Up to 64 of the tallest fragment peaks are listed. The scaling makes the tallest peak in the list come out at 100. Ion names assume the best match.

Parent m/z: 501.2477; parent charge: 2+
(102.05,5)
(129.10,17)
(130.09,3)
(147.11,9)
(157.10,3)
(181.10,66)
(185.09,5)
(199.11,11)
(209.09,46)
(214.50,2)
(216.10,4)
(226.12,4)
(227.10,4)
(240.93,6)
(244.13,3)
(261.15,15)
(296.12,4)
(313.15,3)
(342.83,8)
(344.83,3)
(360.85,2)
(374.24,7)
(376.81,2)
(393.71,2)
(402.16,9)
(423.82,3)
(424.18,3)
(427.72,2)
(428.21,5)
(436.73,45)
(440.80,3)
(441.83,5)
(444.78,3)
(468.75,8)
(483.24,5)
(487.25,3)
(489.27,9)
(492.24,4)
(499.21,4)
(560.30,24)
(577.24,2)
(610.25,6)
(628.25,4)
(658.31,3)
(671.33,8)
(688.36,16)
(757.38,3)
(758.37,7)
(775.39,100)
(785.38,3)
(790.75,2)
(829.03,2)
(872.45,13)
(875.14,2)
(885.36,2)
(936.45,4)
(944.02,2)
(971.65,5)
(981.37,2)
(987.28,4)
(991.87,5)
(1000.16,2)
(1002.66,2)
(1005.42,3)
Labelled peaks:
- 775.39: y_7
- 209.09: b_2-H2O
- 436.73: y_8++
- 560.30: y_5
- 129.10: y_1-H2O
- 688.36: y_6
- 261.15: y_2
- 872.45: y_8
- 199.11: a_2
- 147.11: y_1
- 402.16: SQAD internal
- 489.27: y_4
- 671.33: y_6-NH3
- 374.24: y_3
- 758.37: y_7-NH3
- 610.25: b_6-H2O
- 428.21: y_8-NH3++
- 102.05: a_1
- 185.09: PS internal
- 492.24: p-H2O++
- 216.10: SQ internal
- 296.12: b_3-H2O
- 499.21: PSQAD internal
- 628.25: b_6
- 227.10: b_2
- 424.18: b_4-H2O
- 130.09: y_1-NH3
- 757.38: y_7-H2O
- 157.10: PS-CO internal
- 244.13: y_2-NH3
Interpretation: [+42.0106]-SPSQADINK
How sure: 99%
Lower-ranked matches: nothing close
Precursor error: -1.7 ppm
Cleavages seen: 8 of 8
Observed mass: 1000.481 Da
Order not fixed by the main ion series: none

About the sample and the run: The biological source of the sample is Homo sapiens. The digesting enzyme was trypsin. Method used for fragmentation: HCD.